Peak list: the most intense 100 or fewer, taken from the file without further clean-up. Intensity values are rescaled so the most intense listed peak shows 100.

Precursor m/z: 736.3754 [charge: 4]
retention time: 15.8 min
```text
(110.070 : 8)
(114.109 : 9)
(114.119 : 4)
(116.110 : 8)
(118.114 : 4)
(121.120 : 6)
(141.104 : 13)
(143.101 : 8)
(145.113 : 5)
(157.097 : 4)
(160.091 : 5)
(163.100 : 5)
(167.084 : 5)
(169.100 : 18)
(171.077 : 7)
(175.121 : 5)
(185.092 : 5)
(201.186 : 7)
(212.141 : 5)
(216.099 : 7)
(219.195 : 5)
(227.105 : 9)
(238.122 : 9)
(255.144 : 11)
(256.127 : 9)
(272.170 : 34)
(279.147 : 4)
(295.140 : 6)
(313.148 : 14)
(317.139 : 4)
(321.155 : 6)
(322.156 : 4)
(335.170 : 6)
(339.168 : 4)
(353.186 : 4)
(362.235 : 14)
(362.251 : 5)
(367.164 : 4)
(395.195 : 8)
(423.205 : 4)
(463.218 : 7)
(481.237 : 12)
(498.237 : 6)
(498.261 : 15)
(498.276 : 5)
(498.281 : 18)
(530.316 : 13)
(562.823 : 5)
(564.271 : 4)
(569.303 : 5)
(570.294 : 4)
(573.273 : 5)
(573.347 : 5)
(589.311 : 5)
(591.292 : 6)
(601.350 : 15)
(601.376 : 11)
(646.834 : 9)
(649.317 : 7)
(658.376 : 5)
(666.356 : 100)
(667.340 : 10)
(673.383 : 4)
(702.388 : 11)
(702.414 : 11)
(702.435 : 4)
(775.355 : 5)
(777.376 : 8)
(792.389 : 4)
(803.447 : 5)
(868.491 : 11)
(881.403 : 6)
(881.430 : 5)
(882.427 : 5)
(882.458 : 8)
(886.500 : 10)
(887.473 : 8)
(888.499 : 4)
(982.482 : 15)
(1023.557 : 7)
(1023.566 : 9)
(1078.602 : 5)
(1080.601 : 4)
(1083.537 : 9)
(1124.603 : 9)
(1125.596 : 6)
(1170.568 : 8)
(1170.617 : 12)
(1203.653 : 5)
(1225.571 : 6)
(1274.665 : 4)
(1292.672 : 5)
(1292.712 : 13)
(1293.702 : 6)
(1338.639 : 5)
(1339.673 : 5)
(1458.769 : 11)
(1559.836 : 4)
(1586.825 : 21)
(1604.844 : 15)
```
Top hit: (+304.21)-GPAATPSHTPAPSQPASTTSQPAPEPR 99%
Monoisotopic mass: 2941.4837 Da
Precursor mass error: -3.8 ppm
Share of listed intensity explained: 56%
Backbone bonds with an ion: 19 of 26
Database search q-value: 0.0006
Organism: Felis catus
Measured neutral mass: 2941.472 Da
Assigned peaks:
immonium H 110.070
tag reporter 114.109
tag reporter 114.119
tag reporter 116.110
tag reporter 118.114
tag reporter 121.120
internal PS-CO 157.097
y1 175.121
internal PS 185.092
internal SQ 216.099
internal PE 227.105
y2-NH3 255.144
internal APS 256.127
y2 272.170
internal PSQ-H2O 295.140
internal PSQ 313.148
b1 362.235
y4-NH3 481.237
y4 498.261
b3 530.316
y5 569.303
b4 601.350
y6-NH3 649.317
y6 666.356
b5 702.414
y15++ 777.376
b7-H2O 868.491
y8 881.430
y8 13C 882.427
b7 886.500
y9 982.482
b8 1023.557
y10 1083.537
b9 1124.603
y11 1170.568
b10-H2O 1203.653
b11-H2O 1274.665
b11 1292.672
y13 1338.639
b13-H2O 1458.769
b14-H2O 1586.825
b14 1604.844

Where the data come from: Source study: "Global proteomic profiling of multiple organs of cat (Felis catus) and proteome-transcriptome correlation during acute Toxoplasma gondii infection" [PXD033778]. The specimen is from Felis catus. Conditions of this sample: time: 7 days post-infection. The digesting enzyme was trypsin. The mass spectrometer was TripleTOF 5600.